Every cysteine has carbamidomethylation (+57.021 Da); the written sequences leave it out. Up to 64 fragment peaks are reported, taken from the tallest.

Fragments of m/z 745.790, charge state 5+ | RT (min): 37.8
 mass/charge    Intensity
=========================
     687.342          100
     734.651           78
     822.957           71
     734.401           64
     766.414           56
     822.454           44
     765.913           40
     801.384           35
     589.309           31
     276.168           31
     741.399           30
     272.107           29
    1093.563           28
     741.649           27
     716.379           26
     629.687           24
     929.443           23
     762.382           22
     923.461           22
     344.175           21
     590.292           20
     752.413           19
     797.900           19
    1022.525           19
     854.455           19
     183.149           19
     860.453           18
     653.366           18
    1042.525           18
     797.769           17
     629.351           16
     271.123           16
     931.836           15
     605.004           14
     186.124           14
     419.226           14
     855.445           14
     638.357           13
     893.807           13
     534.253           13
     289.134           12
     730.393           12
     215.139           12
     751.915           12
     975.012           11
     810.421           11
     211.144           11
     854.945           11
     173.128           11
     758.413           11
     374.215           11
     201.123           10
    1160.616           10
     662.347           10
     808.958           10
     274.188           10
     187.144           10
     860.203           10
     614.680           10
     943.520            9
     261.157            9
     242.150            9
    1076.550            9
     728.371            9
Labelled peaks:
m/z 374.215: y3
m/z 590.292: y5
m/z 687.342: y6
m/z 344.175: y6++
m/z 801.384: y7
m/z 1042.525: y9
m/z 289.134: b2
m/z 929.443: b8
m/z 762.382: b13++
m/z 271.123: b2-H2O
m/z 272.107: b2-NH3
Best hit: CKPIEGMLSHELKQFKIDGEKTIIQNPSEAQR - 90%
Mods: only the fixed ones | Calculated monoisotopic mass: 3723.9077 Da | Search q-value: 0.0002 | Precursor neutral mass: 3723.914 Da | Order not fixed by the main ion series: C1-K2, P3-L8, S9-K13, Q14-I23, I24-Q25, S28-E29, A30-R32

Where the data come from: The biological material was derived from Drosophila melanogaster. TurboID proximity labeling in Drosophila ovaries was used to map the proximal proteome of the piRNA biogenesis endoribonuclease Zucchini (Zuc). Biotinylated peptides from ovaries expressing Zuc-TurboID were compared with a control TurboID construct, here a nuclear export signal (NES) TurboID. Enzyme: trypsin. Recorded with HCD fragmentation (instrument: Orbitrap Eclipse).